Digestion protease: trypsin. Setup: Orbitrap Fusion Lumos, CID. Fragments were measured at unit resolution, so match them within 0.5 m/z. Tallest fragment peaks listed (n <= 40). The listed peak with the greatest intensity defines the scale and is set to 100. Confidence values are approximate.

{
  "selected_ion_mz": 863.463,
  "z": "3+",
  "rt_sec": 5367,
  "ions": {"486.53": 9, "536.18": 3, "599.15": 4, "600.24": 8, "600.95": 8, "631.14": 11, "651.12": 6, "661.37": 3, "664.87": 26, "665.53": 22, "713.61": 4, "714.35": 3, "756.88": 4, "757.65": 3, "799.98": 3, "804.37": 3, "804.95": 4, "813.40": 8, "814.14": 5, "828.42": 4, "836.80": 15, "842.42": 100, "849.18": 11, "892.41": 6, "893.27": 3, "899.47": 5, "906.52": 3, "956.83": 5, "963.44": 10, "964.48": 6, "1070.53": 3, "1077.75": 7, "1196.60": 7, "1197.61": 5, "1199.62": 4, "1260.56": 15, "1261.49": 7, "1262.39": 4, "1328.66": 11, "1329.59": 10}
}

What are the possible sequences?
(tmt)-RFQPVNVEEPSIANTIEIM(ox)R
Chance of being right: 99%

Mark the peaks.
{"486.53": "b6++", "600.24": "b8++", "631.14": "y11++", "661.37": "b3", "664.87": "b9++", "713.61": "b10++", "756.88": "b11++", "813.40": "b12++", "849.18": "b13++", "892.41": "y7", "893.27": "y7 iso1", "963.44": "y8", "1070.53": "b7", "1077.75": "b17++", "1199.62": "b8", "1260.56": "y11", "1261.49": "y11 iso1", "1328.66": "b9", "1329.59": "b9 iso1"}

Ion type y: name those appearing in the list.
y7, y8 and y11.

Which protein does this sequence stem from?
Endopeptidase Clp ATP-binding chain C (PCC_0792, B1X5I7), residues 334 to 353.

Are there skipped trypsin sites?
The number of missed sites is 1: after R1.

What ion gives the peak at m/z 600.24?
m/z 600.24 is labelled b8++, which refers to the first 8 residues (RFQPVNVE), charge 2+.